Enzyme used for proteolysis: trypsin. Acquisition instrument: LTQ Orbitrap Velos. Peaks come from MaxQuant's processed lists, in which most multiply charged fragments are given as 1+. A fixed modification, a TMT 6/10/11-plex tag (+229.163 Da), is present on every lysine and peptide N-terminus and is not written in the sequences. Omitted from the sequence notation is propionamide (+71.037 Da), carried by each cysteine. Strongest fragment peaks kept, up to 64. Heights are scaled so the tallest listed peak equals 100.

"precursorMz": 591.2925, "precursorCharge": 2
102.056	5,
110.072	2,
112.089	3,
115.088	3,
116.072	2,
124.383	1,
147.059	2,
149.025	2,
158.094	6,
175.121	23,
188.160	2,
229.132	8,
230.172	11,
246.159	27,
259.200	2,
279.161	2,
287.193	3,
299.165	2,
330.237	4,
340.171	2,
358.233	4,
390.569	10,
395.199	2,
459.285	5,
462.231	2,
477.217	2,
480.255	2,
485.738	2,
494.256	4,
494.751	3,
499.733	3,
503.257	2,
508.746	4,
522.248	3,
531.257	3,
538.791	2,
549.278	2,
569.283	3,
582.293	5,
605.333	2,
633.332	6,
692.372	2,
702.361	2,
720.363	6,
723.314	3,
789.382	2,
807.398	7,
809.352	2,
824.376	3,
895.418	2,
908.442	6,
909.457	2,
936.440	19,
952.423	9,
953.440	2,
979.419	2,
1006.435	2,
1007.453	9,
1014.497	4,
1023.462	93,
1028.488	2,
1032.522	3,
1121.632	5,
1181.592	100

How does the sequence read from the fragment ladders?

From precursor m/z 591.2925 and charge 2+, the neutral mass comes to 1180.570 Da.

Start at 19.018 (water plus a proton) and follow the y series from the C-terminus:
y1 175.121: +156.103 = R
y2 246.159: +71.038 = A
y4 462.231: +216.072 = a gap that fits D + T, or E + S (order open)
y5 549.278: +87.047 = S
y6 723.314: +174.036 = C(+71.04)
y7 824.376: +101.062 = T
y8 895.418: +71.042 = A
Remaining mass between the last y ion and MH+: 286.16 = G with the terminal +229.16

b ions, from the N-terminus, starting at a proton (1.007):
b1 287.193: +286.186 = G with the terminal +229.16
b2 358.233: +71.040 = A
b3 459.285: +101.052 = T
b4 633.332: +174.047 = C(+71.04)
b5 720.363: +87.031 = S
b6 807.398: +87.035 = S
b7 936.440: +129.042 = E
Subtracting water and the last b ion from MH+: 227.13 = a gap that fits A + R, or L/I + N, or Q + V (order open)

matched_peptide = GATCSSEAR; calculated_mass = 1180.571 Da.

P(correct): 0.99
Explained peaks: 1181.592 [p]; 246.159 [y2]; 175.121 [y1]; 936.440 [b7]; 230.172 [cleaved tag]; 229.132 [y2-NH3]; 807.398 [b6]; 158.094 [y1-NH3]; 720.363 [b5]; 908.442 [a7]; 633.332 [b4]; 459.285 [b3]; 582.293 [p-H2O^2]; 102.056 [imm. E]; 358.233 [b2]; 330.237 [a2]; 287.193 [b1]; 824.376 [y7]; 723.314 [y6]; 112.089 [imm. R-NH3]; 531.257 [y5-H2O]; 549.278 [y5]; 605.333 [a4]; 895.418 [y8]; 462.231 [y4]; 789.382 [b6-H2O]; 702.361 [b5-H2O]; 692.372 [a5]; 259.200 [a1]